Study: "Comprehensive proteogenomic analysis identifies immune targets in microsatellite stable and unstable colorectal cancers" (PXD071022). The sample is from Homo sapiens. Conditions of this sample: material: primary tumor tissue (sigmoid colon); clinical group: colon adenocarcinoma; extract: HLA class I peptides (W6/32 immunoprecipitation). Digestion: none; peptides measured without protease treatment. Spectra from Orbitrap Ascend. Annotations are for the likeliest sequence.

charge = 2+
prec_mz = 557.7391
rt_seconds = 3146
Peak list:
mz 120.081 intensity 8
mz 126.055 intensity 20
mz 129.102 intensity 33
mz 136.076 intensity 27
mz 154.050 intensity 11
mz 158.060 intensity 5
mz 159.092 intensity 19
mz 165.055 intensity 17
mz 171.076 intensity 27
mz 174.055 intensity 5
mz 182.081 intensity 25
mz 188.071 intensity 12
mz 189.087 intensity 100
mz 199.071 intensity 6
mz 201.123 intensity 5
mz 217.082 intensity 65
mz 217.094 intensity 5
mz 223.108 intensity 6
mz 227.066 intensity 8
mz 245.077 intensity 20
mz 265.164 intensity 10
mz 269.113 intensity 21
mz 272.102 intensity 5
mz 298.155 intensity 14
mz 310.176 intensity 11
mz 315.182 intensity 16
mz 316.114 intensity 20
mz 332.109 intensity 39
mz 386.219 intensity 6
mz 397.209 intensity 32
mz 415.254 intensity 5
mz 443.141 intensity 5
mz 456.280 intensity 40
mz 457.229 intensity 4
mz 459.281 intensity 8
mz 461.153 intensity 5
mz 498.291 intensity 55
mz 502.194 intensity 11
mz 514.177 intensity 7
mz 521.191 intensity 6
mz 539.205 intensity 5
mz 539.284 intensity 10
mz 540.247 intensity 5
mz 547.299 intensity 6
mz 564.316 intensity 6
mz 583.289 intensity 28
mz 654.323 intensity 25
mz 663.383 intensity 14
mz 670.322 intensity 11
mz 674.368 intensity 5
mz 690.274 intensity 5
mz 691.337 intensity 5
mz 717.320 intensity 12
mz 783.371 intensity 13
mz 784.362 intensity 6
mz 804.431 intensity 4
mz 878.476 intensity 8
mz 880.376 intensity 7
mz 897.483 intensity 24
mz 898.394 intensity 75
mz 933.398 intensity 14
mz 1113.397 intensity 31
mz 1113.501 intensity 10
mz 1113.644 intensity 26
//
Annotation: 182.08 (y1+ +Y), 269.11 (y2+ +S), 397.21 (y3+ +K), 583.29 (y4+ +W), 654.32 (y5+ +A), 783.37 (y6+ +E), 898.39 (y7+ +D), 217.08 (b2+ +SE), 332.11 (b3+ +D), 461.15 (b4+ +E), 933.40 (b8+), 199.07 (b2-H2O+), 443.14 (b4-H2O+), 514.18 (b5-H2O+), 189.09 (a2+), 227.07 (int ED-H2O), 245.08 (int ED), 315.18 (int WK), 316.11 (int DEA), 386.22 (int AWK), 502.19 (int DEAW), 136.08 (Y immonium), 159.09 (W immonium)
First choice: SEDEAWKSY
P(correct): 99%
Explained intensity: 53% | Cleavages seen: 7 of 8 | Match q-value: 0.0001 | Source protein: Grainyhead-like protein 2 homolog (GRHL2, Q6ISB3) | Residues: 31-39 | Protein's organism: Homo sapiens | Measured neutral mass: 1113.464 Da | Order not shown by the fragments: S1-E2